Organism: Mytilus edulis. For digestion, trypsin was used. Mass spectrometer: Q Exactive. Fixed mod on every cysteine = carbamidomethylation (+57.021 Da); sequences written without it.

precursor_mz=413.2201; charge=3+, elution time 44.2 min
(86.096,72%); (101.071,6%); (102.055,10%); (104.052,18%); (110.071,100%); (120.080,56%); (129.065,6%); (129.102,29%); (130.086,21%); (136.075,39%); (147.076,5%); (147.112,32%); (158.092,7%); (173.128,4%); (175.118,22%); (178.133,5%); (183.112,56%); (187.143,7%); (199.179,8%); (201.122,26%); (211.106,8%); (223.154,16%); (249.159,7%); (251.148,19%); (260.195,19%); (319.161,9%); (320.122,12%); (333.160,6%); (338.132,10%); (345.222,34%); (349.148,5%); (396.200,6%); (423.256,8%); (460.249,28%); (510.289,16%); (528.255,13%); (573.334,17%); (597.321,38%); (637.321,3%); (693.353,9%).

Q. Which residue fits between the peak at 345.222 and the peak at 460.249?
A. The gap amounts to 115.027; the matching residue is aspartate (D) at residue mass 115.027.

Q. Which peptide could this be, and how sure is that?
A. HLYNHLDIGR (99%)

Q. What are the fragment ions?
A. 86.096 imm L/I, 110.071 imm H, 136.075 imm Y, 158.092 y1-NH3, 175.118 y1, 223.154 a2, 251.148 b2, 333.160 b5^2, 345.222 y3, 396.200 b3-H2O, 460.249 y4, 528.255 b4, 573.334 y5

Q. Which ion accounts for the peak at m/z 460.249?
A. At m/z 460.249: y4, corresponding to the last 4 residues (DIGR), charge 1+.

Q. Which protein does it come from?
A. RMND1 (MEDL_59039, A0A8S3UWY1), residues 342 to 351.

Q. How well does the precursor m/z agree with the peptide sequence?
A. Against the calculated m/z of 413.2194, the error is +1.7 ppm.

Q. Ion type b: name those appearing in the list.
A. b2, b4 and b5.